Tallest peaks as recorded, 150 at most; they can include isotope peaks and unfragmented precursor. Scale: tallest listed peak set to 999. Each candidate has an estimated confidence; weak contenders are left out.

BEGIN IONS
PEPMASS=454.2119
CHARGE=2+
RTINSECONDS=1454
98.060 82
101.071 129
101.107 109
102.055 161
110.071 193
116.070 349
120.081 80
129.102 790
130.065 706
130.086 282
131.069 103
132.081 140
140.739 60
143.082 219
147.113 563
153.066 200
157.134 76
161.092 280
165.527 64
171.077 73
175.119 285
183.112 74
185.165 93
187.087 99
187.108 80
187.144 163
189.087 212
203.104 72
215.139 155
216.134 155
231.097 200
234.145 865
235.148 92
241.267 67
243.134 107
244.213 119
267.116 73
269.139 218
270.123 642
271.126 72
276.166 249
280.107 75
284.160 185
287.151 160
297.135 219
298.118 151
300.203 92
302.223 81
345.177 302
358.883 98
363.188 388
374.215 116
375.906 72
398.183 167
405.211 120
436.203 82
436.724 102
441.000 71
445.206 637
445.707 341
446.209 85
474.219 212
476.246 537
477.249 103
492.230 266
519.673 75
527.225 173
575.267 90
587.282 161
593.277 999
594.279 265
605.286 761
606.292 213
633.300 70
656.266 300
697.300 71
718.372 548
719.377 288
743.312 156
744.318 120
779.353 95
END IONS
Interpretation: QWTEESK
Estimated probability: 99%
Not ruled out: n/a
Molecular formula: C39H58N10O15
Explained intensity: 45%
Bond coverage: 6 of 6
From protein: Calcium-transporting ATPase (EHI_030830, C4M1F1)
Residues: 332-338
Neutral mass: 906.409 Da
What each peak is: a1 = 101.071 | imm K = 101.107 | imm E = 102.055 | y1-H2O = 129.102 | y1-NH3 = 130.086 | y1 = 147.113 | y2-H2O = 216.134 | y2 = 234.145 | y2 M+1 = 235.148 | a2 = 287.151 | b2-H2O = 297.135 | b2-NH3 = 298.118 | y3-H2O = 345.177 | y3 = 363.188 | b3-H2O = 398.183 | prec-H2O²⁺ = 445.206 | prec-H2O²⁺ M+1 = 445.707 | prec-H2O²⁺ M+2 = 446.209 | y4-H2O = 474.219 | y4 = 492.230 | b4-H2O = 527.225 | y5-H2O = 575.267 | y5 = 593.277 | y5 M+1 = 594.279 | b5-H2O = 656.266 | y6 = 779.353

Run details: Taxonomy: Entamoeba histolytica HM-1:IMSS. Sample conditions: strain: HM-1:IMSS; material: trophozoites; genotype: HA-EhRacM overexpression; treatment: DSP crosslinking; medium: BIS medium; extract: anti-HA co-immunoprecipitation eluate. enzyme=trypsin. Analysis was carried out on Orbitrap Fusion Lumos.